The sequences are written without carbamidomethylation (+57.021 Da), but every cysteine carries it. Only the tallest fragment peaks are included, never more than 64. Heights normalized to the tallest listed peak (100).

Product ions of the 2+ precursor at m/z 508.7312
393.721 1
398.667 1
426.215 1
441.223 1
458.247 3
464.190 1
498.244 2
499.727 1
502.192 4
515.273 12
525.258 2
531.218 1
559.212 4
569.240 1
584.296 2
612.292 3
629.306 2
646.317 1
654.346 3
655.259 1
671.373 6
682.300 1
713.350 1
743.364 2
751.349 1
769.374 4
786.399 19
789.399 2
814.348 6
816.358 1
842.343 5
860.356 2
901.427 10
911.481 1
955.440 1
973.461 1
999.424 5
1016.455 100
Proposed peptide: DDDRGPWR
Chance of being right: 0.99
Not ruled out: nothing close
PTMs: none; Monoisotopic mass: 1015.4472 Da; Precursor mass error: +0.7 ppm; Share of listed intensity explained: 83%; Backbone bonds with an ion: 6 of 7; Organism: Mus musculus; Precursor neutral mass: 1015.448 Da; Cleavage: one end was not made by the enzyme; Residues whose order the peaks leave open: P6-W7
Peak annotations: 441.22 [y3-NH3], 458.25 [y3], 498.24 [y4-NH3], 499.73 [precursor-H2O 2+], 502.19 [b4], 515.27 [y4], 531.22 [a5], 559.21 [b5], 654.35 [y5-NH3], 671.37 [y5], 769.37 [y6-NH3], 786.40 [y6], 814.35 [a7], 842.34 [b7], 901.43 [y7], 1016.46 [precursor]

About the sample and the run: Species sampled: Mus musculus. Conditions of this sample: material: bone marrow myeloma cells; treatment: immunoprecipitation with anti-YBX1 antibody; extract: YBX1 immunoprecipitate, in-gel trypsin digest. The sample was digested using trypsin. Data were collected with CID fragmentation on Q Exactive HF.